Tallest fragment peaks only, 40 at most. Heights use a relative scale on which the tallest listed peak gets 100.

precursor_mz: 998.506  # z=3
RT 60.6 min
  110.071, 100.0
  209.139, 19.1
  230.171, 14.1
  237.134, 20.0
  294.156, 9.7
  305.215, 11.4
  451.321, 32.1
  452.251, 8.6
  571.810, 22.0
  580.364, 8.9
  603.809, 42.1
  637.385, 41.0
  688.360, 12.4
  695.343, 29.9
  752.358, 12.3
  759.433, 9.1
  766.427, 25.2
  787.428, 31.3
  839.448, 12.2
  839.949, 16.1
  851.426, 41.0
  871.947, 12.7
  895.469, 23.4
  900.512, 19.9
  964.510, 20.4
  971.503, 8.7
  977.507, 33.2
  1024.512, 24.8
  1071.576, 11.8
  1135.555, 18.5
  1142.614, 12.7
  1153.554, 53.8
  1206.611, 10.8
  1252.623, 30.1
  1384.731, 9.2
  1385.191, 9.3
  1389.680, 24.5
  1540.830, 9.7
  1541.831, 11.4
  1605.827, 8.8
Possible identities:
#1 (tmtpro)-M(ox)ENGVLGNALEGVHVEEEEGEK(tmtpro) 99%
Modified residues: a TMTpro tag on the N-terminus, oxidation on M1 and a TMTpro tag on K22; Matched intensity: 75%; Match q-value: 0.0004; Source protein: Nuclear autoantigenic sperm protein (NASP, P49321); Protein's organism: Homo sapiens; Residues whose order the peaks leave open: E2-N3, G7-A9, L10-V13
Annotation:
  110.071 H immonium
  209.139 VH-CO internal
  237.134 VH internal
  294.156 GVH internal
  305.215 whole tag
  451.321 y1
  452.251 b1
  580.364 y2
  637.385 y3
  688.360 b4-CH4SO
  695.343 b3
  752.358 b4
  766.427 y4
  787.428 b5-CH4SO
  851.426 b5
  895.469 y5
  900.512 b6-CH4SO
  964.510 b6
  1024.512 y6
  1071.576 b8-CH4SO
  1142.614 b9-CH4SO
  1153.554 y7
  1206.611 b9
  1252.623 y8
  1389.680 y9
  1540.830 b13-CH4SO
  1541.831 b13-CH4SO isotope

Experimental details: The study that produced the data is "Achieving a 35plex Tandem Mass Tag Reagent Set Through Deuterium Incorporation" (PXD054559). Species of origin: Homo sapiens. enzyme=trypsin. Fragment ions were generated by HCD.